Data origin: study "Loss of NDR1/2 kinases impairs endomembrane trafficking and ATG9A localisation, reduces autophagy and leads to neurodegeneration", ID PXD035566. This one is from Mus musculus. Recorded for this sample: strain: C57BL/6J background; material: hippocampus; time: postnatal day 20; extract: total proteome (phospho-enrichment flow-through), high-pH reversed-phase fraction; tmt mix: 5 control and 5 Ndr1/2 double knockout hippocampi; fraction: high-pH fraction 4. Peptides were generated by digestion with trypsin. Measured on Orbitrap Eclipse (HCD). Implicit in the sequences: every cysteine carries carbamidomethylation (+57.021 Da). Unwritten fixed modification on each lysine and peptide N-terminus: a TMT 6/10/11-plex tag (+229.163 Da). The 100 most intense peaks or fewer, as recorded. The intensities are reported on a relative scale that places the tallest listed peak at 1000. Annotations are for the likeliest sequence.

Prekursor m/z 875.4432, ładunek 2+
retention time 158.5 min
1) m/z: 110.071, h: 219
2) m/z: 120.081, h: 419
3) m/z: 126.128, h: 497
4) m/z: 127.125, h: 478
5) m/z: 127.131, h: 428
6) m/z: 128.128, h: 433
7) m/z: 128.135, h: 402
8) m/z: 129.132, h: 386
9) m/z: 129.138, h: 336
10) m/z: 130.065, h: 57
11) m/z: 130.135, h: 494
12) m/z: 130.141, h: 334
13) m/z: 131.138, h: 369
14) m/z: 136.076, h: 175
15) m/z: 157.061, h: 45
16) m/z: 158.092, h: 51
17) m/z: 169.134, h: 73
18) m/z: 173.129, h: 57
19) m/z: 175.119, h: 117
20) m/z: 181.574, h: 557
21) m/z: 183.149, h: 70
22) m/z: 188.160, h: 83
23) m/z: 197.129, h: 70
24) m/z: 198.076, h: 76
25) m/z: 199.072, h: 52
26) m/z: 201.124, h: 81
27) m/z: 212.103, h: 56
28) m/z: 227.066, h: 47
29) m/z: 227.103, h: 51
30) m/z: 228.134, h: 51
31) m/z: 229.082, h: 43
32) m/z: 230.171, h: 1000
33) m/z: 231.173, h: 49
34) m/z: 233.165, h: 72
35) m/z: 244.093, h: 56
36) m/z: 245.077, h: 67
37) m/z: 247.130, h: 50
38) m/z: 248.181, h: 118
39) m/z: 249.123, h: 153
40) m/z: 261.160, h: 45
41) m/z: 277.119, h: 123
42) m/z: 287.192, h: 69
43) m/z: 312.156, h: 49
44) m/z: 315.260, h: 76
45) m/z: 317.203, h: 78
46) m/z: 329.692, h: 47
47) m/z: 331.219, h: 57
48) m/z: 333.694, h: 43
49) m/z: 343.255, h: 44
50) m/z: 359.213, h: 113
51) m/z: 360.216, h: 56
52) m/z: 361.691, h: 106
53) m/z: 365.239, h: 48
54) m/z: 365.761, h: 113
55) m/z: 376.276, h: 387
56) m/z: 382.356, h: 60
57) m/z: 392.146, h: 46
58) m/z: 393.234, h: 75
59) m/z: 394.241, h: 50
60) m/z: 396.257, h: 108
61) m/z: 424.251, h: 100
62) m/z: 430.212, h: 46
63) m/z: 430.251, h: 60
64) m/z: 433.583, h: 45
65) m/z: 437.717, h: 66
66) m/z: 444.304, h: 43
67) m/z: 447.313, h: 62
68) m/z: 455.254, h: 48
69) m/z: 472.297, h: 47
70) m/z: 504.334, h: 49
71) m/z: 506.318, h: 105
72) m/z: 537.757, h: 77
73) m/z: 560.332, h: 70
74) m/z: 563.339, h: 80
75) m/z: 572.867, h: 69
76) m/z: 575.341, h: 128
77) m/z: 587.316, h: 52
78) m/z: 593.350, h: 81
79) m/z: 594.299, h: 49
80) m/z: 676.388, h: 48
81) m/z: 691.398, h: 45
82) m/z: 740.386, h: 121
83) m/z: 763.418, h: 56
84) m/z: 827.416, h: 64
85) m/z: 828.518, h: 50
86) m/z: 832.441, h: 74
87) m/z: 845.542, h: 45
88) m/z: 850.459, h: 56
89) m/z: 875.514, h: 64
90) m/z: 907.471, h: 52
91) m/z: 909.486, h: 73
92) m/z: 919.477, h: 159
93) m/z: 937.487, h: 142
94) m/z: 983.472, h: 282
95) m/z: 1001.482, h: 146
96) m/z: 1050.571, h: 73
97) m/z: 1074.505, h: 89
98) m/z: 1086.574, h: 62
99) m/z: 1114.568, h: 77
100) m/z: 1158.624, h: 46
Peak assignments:
247.130  y2
393.234  b1
506.318  b2
593.350  b3
740.386  b4
827.416  b5
1001.482  b7
1114.568  b8
575.341  b3-H2O
676.388  b4-CH4SO
763.418  b5-CH4SO
937.487  b7-CH4SO
983.472  b7-H2O
1050.571  b8-CH4SO
365.239  a1
1086.574  a8
120.081  imm F
136.076  imm Y
230.171  cleaved tag
126.128  reporter
127.125  reporter
127.131  reporter
128.128  reporter
128.135  reporter
129.132  reporter
129.138  reporter
130.135  reporter
130.141  reporter
131.138  reporter
231.173  cleaved tag 13C
Assignment: YLSM[Oxidation]SSSIIFEDI
Conf.: confident, 99%
PTMs: oxidation on M4
Molecular formula: C76[13C]4H125N14[15N]O26S
Theoretical neutral mass: 1748.8745 Da
Mass error: -1.5 ppm
Explained intensity: 56%
Backbone bonds with an ion: 8 of 12
Protein: G-protein coupled receptor-associated protein LMBRD2 (Lmbrd2, Q8C561)
Residues: 682-694
Protein's organism: Mus musculus